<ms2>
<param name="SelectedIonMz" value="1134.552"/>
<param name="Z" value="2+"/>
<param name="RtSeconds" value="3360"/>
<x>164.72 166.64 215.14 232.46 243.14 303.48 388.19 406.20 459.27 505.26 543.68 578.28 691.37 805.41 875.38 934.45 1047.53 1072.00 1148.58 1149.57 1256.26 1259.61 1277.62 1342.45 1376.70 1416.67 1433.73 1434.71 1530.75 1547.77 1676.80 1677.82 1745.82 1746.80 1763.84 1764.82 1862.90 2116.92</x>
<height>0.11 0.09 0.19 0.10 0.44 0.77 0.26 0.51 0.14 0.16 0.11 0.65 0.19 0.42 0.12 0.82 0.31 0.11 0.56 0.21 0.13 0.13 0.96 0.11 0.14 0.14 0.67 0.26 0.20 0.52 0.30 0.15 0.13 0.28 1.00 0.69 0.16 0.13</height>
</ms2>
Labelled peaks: 578.28 y5; 691.37 y6; 805.41 y7; 934.45 y8; 1047.53 y9; 1148.58 y10; 1277.62 y11; 1376.70 y12; 1433.73 y13; 1547.77 y14; 1676.80 y15; 1763.84 y16; 1862.90 y17; 243.14 b2; 406.20 b3; 505.26 b4; 1259.61 y11-H2O; 1416.67 y13-NH3; 1530.75 y14-NH3; 1745.82 y16-H2O; 1746.80 y16-NH3; 388.19 b3-H2O; 875.38 b8-NH3; 215.14 a2
Ranking:
1. ELYVSENGVETIENLSENTK	very strong
Elemental formula: C96H154N24O39
Calculated mass: 2267.0805 Da
Backbone bonds with an ion: 14 of 19
Protein match: Dynein axonemal assembly factor 1 homolog (sds22, Q9U3W5)
Organism: Drosophila melanogaster
Neutral mass: 2267.089 Da
Order taken from the database: E1-L2, S16-K20

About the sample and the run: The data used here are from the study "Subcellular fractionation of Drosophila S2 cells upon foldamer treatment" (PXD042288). Species of origin: Drosophila melanogaster. Proteolysis: trypsin. Mass spectrometer Q Exactive HF, fragmentation HCD.